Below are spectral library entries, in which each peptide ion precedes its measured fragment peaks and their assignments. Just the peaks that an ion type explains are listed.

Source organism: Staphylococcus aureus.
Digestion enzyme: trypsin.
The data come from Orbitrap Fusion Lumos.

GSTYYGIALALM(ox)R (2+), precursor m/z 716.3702
1) 136.075,0.203 Y immonium
2) 175.118,0.049 y1
3) 228.098,0.227 b3-H2O
4) 246.107,0.046 b3
5) 322.155,0.042 y2
6) 371.243,0.028 y3-CH4SO
7) 381.177,0.034 a4
8) 384.156,0.050 int YYG
9) 391.162,0.070 b4-H2O
10) 409.175,0.035 b4
11) 435.238,0.051 y3
12) 442.279,0.080 y4-CH4SO
13) 506.275,0.112 y4
14) 555.364,0.141 y5-CH4SO
15) 611.252,0.027 b6-H2O
16) 619.361,0.168 y5
17) 626.400,0.420 y6-CH4SO
18) 690.398,0.402 y6
19) 739.482,0.127 y7-CH4SO
20) 796.505,1.000 y8-CH4SO
21) 803.477,0.082 y7
22) 860.504,0.640 y8
23) 959.567,0.938 y9-CH4SO
24) 1023.567,0.408 y9
25) 1122.627,0.184 y10-CH4SO
26) 1186.628,0.093 y10
Probability: 99%

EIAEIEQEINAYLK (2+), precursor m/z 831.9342
1) 129.102,0.167 y1-H2O
2) 130.087,0.102 y1-NH3
3) 136.075,0.329 Y immonium
4) 147.112,0.191 y1
5) 201.086,0.416 int AE
6) 215.138,1.000 a2
7) 225.123,0.207 b2-H2O
8) 243.133,0.371 b2
9) 260.197,0.205 y2
10) 296.159,0.282 b3-H2O
11) 314.170,0.265 b3
12) 349.149,0.173 int NAY
13) 423.266,0.227 y3
14) 425.208,0.199 b4-H2O
15) 443.214,0.295 b4
16) 721.425,0.235 y6
17) 850.470,0.260 y7
18) 961.488,0.296 y8-NH3
19) 1107.561,0.757 y9
20) 1220.649,0.512 y10
Probability: 99%

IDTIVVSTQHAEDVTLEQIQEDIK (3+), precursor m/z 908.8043
1) 187.143,0.157 int TI-CO
2) 201.123,0.203 a2
3) 213.158,0.101 int IV
4) 215.139,0.197 int TI
5) 229.118,0.470 b2
6) 260.197,0.328 y2
7) 312.156,0.536 b3-H2O
8) 330.165,0.815 b3
9) 375.225,0.241 y3
10) 415.256,0.146 a4
11) 425.239,0.209 b4-H2O
12) 429.233,0.298 int DTIV
13) 443.253,0.152 b4
14) 504.268,0.223 y4
15) 614.305,0.147 y5-H2O
16) 632.325,0.365 y5
17) 745.409,0.335 y6
18) 856.434,0.175 y7-NH3
19) 873.476,0.283 y7
20) 884.440,0.185 y15++
21) 1002.508,0.683 y8
22) 1115.583,0.396 y9
23) 1198.610,0.199 y10-H2O
24) 1216.632,0.655 y10
25) 1409.705,0.322 b13
26) 1559.771,0.300 y13
27) 1630.786,0.388 y14
28) 2183.086,1.000 y19
29) 2282.164,0.707 y20
Probability: 99%